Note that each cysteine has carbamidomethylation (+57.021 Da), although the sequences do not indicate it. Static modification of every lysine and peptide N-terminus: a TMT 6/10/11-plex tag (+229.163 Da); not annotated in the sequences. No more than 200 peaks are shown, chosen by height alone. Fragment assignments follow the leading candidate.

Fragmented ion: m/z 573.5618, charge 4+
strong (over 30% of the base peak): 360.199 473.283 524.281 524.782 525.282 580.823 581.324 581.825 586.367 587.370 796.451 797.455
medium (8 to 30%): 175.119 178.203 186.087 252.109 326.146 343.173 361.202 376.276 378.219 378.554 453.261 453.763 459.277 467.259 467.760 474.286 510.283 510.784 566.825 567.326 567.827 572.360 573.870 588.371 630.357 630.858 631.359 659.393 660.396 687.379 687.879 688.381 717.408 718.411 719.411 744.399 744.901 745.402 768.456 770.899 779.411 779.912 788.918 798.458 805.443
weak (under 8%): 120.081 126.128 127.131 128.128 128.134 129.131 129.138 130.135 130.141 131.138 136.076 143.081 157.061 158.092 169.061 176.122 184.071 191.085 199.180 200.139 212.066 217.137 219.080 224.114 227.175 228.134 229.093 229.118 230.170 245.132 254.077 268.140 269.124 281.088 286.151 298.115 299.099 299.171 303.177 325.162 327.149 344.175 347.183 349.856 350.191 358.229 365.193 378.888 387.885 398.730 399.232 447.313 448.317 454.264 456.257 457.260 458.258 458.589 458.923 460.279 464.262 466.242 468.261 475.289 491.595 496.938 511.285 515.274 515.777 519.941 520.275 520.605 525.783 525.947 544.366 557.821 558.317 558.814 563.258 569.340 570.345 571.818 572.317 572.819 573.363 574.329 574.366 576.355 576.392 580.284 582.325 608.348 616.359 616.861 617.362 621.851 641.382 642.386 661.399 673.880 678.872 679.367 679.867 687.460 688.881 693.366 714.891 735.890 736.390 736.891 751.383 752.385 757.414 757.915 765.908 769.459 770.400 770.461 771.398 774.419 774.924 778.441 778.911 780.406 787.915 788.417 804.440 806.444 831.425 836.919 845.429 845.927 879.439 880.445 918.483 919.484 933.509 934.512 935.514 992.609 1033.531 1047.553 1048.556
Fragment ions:
y(1)+ +R	175.119
y(2)+ +Q	303.177
y(3)+ +G	360.199
y(4)+ +I	473.283
y(5)+ +L	586.367
y(6)+ +M	717.408
y(7)+ +S	804.440
y(8)+ +N	918.483
b(2)+ +GA	358.229
b(3)+ +T	459.277
b(5)+ +LS	659.393
b(6)+ +H	796.451
b(6)++	398.730
b(7)+ +H	933.509
b(7)++	467.259
b(8)+ +N	1047.553
b(8)++	524.281
b(8)+++	349.856
b(9)++ +I	580.823
b(10)++ +V	630.357
b(11)++ +N	687.379
b(11)+++	458.589
b(12)++ +N	744.399
b(13)++ +S	787.915
y(1)-NH3+	158.092
y(2)-NH3+	286.151
y(3)-NH3+	343.173
y(4)-NH3+	456.257
y(5)-NH3+	569.340
b(5)-H2O+	641.382
b(6)-H2O+	778.441
b(8)-H2O++	515.274
b(9)-H2O++	571.818
b(12)-NH3++	735.890
b(13)-H2O++	778.911
a(6)+	768.456
int. GQ	186.087
int. SM-CO	191.085
int. LI-CO	199.180
int. NI-CO	200.139
int. ML-CO	217.137
int. SM	219.080
int. HN-CO	224.114
int. LI	227.175
int. NI	228.134
int. NN	229.093
int. ML	245.132
int. HN	252.109
int. IGQ	299.171
int. HNI	365.193
int. HNIV	464.262
intact tag	230.170
reporter	126.128
reporter	127.131
reporter	128.128
reporter	128.134
reporter	129.131
reporter	129.138
reporter	130.135
reporter	130.141
reporter	131.138
y(1)+ isotope	176.122
y(3)-NH3+ isotope	344.175
b(8)+++ isotope	350.191
y(3)+ isotope	361.202
b(6)++ isotope	399.232
y(4)-NH3+ isotope	457.260
b(11)+++ isotope	458.923
b(3)+ isotope	460.279
b(7)++ isotope	467.760
b(7)++ 2nd isotope	468.261
y(4)+ isotope	474.286
y(4)+ 2nd isotope	475.289
b(8)++ isotope	524.782
b(8)++ 2nd isotope	525.282
b(8)++ 3rd isotope	525.783
b(9)-H2O++ isotope	572.317
b(9)-H2O++ 2nd isotope	572.819
b(9)++ isotope	581.324
b(9)++ 2nd isotope	581.825
b(9)++ 3rd isotope	582.325
y(5)+ isotope	587.370
y(5)+ 2nd isotope	588.371
b(10)++ isotope	630.858
b(10)++ 2nd isotope	631.359
b(5)-H2O+ isotope	642.386
b(5)+ isotope	660.396
b(5)+ 2nd isotope	661.399
b(11)++ isotope	687.879
b(11)++ 2nd isotope	688.381
b(11)++ 3rd isotope	688.881
y(6)+ isotope	718.411
y(6)+ 2nd isotope	719.411
b(12)-NH3++ isotope	736.390
b(12)-NH3++ 2nd isotope	736.891
a(6)+ isotope	769.459
a(6)+ 2nd isotope	770.461
b(6)+ isotope	797.455
b(6)+ 2nd isotope	798.458
b(8)+ isotope	1048.556
Top candidate: GATLSHHNIVNNSMLIGQR
Chance of being right: 99%
Elemental formula: C94[13C]4H164N31[15N]O29S
Calculated mass: 2290.2167 Da
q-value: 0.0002
From protein: Medium-chain acyl-CoA ligase ACSF2, mitochondrial (Acsf2, Q8VCW8)
Measured neutral mass: 2290.218 Da

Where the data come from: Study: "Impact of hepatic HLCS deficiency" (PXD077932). Derived from Mus musculus. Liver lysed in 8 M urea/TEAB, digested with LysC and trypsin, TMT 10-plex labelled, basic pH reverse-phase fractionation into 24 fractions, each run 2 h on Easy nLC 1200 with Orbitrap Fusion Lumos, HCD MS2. Sample conditions: run type: fraction series; material: liver; genotype: Hlcs floxed; time: 24 h fasted; tmt mix: eGFP-injected control and iCre-injected Hlcs liver knockout; fraction: 6. The digest was prepared with trypsin. MS instrument: Orbitrap Fusion Lumos | fragmentation: HCD.